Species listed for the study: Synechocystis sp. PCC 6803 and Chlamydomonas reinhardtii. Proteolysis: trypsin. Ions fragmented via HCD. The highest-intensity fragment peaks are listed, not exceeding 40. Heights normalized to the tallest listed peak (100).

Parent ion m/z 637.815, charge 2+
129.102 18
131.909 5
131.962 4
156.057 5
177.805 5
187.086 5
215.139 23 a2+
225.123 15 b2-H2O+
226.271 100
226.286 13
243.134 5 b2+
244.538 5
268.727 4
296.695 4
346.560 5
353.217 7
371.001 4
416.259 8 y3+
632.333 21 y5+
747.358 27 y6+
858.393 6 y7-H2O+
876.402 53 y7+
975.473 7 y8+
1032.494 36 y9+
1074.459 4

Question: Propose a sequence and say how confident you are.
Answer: ELGVEDSEQLR
Confidence: 0.99

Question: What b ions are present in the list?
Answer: b2.

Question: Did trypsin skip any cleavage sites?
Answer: It has none.

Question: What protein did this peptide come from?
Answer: EF-hand domain-containing protein (CHLRE_01g016300v5, A0A2K3E5V6, Chlamydomonas reinhardtii), residues 76 to 86.